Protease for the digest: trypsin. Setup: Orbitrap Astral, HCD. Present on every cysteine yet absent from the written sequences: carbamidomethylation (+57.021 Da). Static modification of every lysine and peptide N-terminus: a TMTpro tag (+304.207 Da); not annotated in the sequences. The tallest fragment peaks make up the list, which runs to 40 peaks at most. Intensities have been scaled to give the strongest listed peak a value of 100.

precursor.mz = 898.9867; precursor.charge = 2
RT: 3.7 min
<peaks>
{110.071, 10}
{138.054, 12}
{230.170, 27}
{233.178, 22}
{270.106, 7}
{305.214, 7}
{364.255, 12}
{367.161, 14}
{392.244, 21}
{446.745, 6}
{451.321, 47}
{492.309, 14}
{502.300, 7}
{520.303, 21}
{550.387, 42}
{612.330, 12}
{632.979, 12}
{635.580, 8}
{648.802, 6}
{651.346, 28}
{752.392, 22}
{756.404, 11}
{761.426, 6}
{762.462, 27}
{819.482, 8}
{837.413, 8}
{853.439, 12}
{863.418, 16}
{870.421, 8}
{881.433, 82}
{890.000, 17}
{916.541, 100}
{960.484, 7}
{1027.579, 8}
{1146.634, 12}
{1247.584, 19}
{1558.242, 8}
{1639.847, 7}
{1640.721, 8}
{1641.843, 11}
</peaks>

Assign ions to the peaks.
451.321	y1
550.387	y2
762.462	y4
819.482	y5
916.541	y6
1146.634	y8
392.244	b1
520.303	b2
651.346	b3
752.392	b4
881.433	b5
1247.584	b9
1027.579	y7-H2O
502.300	b2-H2O
863.418	b5-H2O
960.484	b6-H2O
364.255	a1
492.309	a2
853.439	a5
270.106	internal GPD
367.161	internal PGPD
305.214	tag ion

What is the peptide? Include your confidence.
{"SQMTEPGPDVK": "secure"}

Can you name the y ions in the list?
y1, y2, y4, y5, y6 and y8.